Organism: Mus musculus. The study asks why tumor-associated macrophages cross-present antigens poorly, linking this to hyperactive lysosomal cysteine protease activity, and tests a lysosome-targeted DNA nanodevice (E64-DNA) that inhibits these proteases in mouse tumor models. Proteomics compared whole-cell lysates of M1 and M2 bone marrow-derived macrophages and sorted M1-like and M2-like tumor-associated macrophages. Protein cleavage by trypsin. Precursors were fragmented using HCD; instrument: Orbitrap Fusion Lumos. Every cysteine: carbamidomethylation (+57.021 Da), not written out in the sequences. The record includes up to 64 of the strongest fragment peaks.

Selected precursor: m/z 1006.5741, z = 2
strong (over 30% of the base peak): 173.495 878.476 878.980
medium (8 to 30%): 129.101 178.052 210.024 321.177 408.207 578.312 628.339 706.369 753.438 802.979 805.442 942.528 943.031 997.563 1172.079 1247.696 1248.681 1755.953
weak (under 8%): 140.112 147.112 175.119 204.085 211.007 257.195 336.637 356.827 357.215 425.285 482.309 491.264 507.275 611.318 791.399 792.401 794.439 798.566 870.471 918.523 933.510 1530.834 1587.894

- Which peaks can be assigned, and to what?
  147.112 [y1], 321.177 [y3], 408.207 [y4], 507.275 [y5], 578.312 [y6], 706.369 [y7], 805.442 [y8], 918.523 [y9], 1247.696 [y12], 1530.834 [y15], 794.439 [y16++], 1755.953 [y18], 878.476 [y18++], 942.528 [y19++], 257.195 [b2], 425.285 [b4], 482.309 [b5], 491.264 [b10++], 753.438 [b15++], 802.979 [b16++], 933.510 [b19++], 129.101 [y1-H2O], 1587.894 [b16-NH3], 997.563 [p-H2O++], 878.980 [y18++ isotope], 943.031 [y19++ isotope]

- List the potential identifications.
  KKPAGPSVSELIVQAVSSSK (prob. 0.99)

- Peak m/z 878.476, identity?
  Ion y18++ is the peak at m/z 878.476: the last 18 residues (PAGPSVSELIVQAVSSSK), charge 2+.

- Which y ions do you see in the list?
  y1, y3, y4, y5, y6, y7, y8, y9, y12, y15, y16, y18 and y19.

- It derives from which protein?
  Histone H1.1 (H1-1, P43275), residues 35 to 54.